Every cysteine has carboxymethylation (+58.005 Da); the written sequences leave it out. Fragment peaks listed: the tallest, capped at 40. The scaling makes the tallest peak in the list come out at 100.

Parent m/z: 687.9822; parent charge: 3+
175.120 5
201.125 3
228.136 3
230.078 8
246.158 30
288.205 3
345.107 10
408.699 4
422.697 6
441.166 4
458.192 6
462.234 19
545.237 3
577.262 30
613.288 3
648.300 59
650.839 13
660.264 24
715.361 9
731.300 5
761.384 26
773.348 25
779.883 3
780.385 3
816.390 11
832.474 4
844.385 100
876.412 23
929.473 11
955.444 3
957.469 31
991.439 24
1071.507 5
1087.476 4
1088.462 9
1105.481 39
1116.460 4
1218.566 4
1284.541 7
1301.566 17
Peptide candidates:
- GDRSEDLAINDDLADTDAR - 0.99
Elemental formula: C81H132N26O37 | Theoretical neutral mass: 2060.9247 Da | Error: +0.0 ppm | Explained intensity: 90%
Assignments: b_8 = 844.385 | y_6 = 648.300 | y_10 = 1105.481 | b_9 = 957.469 | y_5 = 577.262 | y_2 = 246.158 | y_7 = 761.384 | b_7 = 773.348 | b_6 = 660.264 | y_9 = 991.439 | y_8 = 876.412 | y_4 = 462.234 | b_12 = 1301.566 | a_8 = 816.390 | a_9 = 929.473 | int. NDD = 345.107 | y_10-17 = 1088.462 | int. ND = 230.078 | b_12-17 = 1284.541 | int. INDD = 458.192 | b_8^2 = 422.697 | y_1 = 175.120 | b_10 = 1071.507 | y_11 = 1218.566 | y_10-18 = 1087.476 | b_5 = 545.237 | int. IN = 228.136

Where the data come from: Source organism: Sus scrofa. Sample details: material: vocal fold; treatment: decellularized. Protein digestion was performed with trypsin. Which instrument? Orbitrap Fusion.